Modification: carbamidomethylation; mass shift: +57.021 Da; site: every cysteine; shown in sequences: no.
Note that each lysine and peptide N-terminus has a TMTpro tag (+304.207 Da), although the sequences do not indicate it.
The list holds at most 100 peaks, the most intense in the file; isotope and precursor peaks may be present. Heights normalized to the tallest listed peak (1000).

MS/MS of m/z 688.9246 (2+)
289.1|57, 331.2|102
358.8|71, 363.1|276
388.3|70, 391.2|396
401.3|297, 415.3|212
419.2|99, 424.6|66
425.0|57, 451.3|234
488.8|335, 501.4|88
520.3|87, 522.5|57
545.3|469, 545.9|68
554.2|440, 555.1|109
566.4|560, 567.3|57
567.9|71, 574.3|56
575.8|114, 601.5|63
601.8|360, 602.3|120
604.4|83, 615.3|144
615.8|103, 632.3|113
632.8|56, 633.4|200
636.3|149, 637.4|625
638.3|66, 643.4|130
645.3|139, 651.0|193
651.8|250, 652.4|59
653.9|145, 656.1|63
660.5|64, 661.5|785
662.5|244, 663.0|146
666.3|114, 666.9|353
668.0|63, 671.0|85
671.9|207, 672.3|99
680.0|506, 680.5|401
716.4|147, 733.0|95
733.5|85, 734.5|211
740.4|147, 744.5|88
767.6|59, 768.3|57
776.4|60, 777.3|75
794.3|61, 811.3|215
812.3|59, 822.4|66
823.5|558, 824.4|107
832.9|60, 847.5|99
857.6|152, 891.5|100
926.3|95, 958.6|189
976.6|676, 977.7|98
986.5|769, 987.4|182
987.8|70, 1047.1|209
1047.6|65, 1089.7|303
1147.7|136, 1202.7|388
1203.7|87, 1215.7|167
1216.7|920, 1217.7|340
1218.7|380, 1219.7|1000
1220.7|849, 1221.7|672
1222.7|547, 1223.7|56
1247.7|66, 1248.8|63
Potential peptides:
1. NTLTLELLR 99%
Elemental formula: C55[13C]7H110N14[15N]2O18 | Theoretical neutral mass: 1375.8360 Da | Mass error: -0.9 ppm | Matched intensity: 20% | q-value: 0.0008 | Protein match: RelA/SpoT domain protein (KY5_6240, A0A291QI73) | Position in protein: 266-274 | Observed mass: 1375.835 Da | Residues the ladder does not order: none
Matched peaks: 391.2 a1; 401.3 y3; 419.2 b1; 520.3 b2; 615.3 b3-H2O; 633.4 b3; 643.4 y5; 680.0 p-H2O++; 716.4 b4-H2O; 734.5 b4; 744.5 y6; 847.5 b5; 857.6 y7; 958.6 y8 or b6-H2O; 976.6 b6; 977.7 b6 iso1; 1089.7 b7; 1202.7 b8; 1203.7 b8 iso1

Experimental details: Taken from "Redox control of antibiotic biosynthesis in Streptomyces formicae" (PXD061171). The specimen is from Streptomyces formicae. Recorded for this sample: material: whole-cell biomass; medium: SFM agar; time: 5 days growth. Protein cleavage by trypsin. Note that the data were acquired on Orbitrap Eclipse with CID fragmentation. Fragment tolerance: 0.5 m/z.